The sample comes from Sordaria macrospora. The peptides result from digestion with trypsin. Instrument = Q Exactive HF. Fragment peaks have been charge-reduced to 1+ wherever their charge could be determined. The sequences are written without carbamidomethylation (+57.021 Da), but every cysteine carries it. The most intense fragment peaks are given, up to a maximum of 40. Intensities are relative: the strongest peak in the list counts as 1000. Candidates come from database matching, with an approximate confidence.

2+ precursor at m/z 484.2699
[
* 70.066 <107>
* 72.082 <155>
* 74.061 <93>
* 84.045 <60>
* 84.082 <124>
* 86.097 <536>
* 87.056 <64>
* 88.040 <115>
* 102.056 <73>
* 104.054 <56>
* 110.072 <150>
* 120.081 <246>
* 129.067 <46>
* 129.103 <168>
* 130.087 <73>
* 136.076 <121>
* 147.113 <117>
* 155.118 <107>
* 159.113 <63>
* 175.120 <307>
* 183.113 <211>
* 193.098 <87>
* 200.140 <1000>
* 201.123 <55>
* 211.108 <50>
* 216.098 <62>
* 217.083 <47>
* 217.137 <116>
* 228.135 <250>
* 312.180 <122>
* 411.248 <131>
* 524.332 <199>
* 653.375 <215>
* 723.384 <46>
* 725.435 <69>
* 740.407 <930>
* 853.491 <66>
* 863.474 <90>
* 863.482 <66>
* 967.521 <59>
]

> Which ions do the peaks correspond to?
- y1 +R, 175.120
- y2 +H, 312.180
- y3 +V, 411.248
- y4 +L, 524.332
- y5 +E, 653.375
- y6 +S, 740.407
- y7 +L, 853.491
- b2 +NL, 228.135
- y6-NH3, 723.384
- b2-NH3, 211.108
- a1, 87.056
- a2, 200.140
- internal LS-H2O, 183.113
- internal LS, 201.123
- internal SE, 217.083
- imm. V, 72.082
- imm. E-H2O, 84.045
- imm. L/I, 86.097
- imm. E, 102.056
- imm. H, 110.072

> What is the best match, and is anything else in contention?
NLSELVHR (confidence 99%)